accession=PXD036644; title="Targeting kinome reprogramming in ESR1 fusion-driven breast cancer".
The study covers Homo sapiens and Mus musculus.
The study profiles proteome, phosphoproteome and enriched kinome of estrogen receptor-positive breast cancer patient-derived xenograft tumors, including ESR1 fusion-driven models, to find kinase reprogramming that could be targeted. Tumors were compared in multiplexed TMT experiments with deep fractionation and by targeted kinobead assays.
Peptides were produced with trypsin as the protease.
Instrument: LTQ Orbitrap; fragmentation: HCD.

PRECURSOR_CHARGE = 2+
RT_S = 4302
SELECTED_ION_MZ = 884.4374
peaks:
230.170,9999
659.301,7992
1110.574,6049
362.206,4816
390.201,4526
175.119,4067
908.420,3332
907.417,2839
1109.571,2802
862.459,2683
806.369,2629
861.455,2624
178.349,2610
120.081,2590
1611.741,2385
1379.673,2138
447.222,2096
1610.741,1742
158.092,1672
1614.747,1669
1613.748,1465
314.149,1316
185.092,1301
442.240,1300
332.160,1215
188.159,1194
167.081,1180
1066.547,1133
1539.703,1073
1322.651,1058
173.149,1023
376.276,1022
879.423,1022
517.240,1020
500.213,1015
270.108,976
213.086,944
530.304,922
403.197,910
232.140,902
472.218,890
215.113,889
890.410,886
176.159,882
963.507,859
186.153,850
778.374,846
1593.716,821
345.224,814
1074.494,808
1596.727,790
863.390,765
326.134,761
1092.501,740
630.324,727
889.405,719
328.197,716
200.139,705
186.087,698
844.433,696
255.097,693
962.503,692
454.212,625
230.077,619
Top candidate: [TMT6plex]-C[Carbamidomethyl]GPDFTPSFANLGR
Est. probability: 99%
Could also be: n/a
PTMs: a TMT 6/10/11-plex tag on the N-terminus and carbamidomethylation on C1
Elemental formula: C75[13C]4H119N20[15N]O23S
Calculated mass: 1766.8613 Da
Observed mass: 1766.860 Da
Peptide ends: one end was not made by the enzyme
Explained peaks: 175.119 (y_1), 232.140 (y_2), 345.224 (y_3), 530.304 (y_5), 861.455 (y_8), 962.503 (y_9), 1109.571 (y_10), 390.201 (b_1), 447.222 (b_2), 659.301 (b_4), 806.369 (b_5), 907.417 (b_6), 158.092 (y_1-NH3), 215.113 (y_2-NH3), 328.197 (y_3-NH3), 442.240 (y_4-NH3), 844.433 (y_8-NH3), 889.405 (b_6-H2O), 362.206 (a_1), 778.374 (a_5), 879.423 (a_6), 167.081 (int PS-H2O), 185.092 (int PS), 186.087 (int AN), 213.086 (int PD), 270.108 (int GPD), 314.149 (int PSF-H2O), 332.160 (int PSF), 403.197 (int PSFA), 517.240 (int PSFAN), 630.324 (int PSFANL), 120.081 (F immonium), 230.170 (intact tag), 862.459 (y_8 isotope)